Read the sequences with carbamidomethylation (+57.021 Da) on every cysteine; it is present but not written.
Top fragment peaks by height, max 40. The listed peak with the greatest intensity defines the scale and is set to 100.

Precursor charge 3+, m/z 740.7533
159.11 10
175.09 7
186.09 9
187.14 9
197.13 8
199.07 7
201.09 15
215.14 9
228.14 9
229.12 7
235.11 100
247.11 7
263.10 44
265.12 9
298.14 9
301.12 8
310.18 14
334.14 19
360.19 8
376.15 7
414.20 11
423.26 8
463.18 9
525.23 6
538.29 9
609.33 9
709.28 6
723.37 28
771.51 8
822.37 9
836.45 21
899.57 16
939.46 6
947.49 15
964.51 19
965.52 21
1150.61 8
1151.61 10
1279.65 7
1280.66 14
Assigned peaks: 771.51 = y7; 899.57 = y8 +Q
Candidate: QYRPVVYSNTIQSLVAILR, probability 0.60 or another sequence or form, probability 0.40
Observed mass: 2219.238 Da
Probably co-isolated: DFAEYTLVESVQINADLYK, 3+, precursor 740.04. Ions: 263.10 = b2; 310.18 = y2; 334.14 = b3; 463.18 = b4; 538.29 = y4; 723.37 = y6; 836.45 = y7; 964.51 = y8; 1150.61 = y10; 1279.65 = y11

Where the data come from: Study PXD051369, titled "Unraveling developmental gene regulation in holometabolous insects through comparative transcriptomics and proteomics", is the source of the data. The sample analysed here came from Bombyx mori. The proteins had been digested by trypsin. Acquisition details: instrument Orbitrap Exploris 480, fragmentation HCD.